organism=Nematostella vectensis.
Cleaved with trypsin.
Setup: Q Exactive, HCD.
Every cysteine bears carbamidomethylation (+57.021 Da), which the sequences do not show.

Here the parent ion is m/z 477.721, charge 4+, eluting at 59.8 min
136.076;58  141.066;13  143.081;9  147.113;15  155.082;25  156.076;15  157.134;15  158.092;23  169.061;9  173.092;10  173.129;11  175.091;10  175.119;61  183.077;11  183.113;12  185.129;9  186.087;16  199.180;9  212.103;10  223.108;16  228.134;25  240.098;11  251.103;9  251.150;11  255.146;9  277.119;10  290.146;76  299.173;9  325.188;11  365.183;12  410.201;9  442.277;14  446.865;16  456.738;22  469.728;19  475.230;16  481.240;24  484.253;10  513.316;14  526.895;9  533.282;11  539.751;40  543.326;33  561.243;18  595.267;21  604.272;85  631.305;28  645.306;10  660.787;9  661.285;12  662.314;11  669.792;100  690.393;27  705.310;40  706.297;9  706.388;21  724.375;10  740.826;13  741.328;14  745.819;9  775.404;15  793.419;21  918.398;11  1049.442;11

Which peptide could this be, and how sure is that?
  EALNAAMEEEMKRDDR - secure

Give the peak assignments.
int. AA = 143.081, int. AL-CO = 157.134, y1-NH3 = 158.092, a2 = 173.092, y1 = 175.119, b2-H2O = 183.077, int. AL = 185.129, int. NA = 186.087, int. LN = 228.134, y2 = 290.146, int. ALN = 299.173, b4-H2O = 410.201, y10 3+ = 446.865, y7 2+ = 475.230, b5-H2O = 481.240, y8 2+ = 539.751, y9-H2O 2+ = 595.267, y9 2+ = 604.272, y10-H2O 2+ = 660.787, y10-NH3 2+ = 661.285, y10 2+ = 669.792, y11 2+ = 705.310, y12 2+ = 740.826, y12 2+ iso1 = 741.328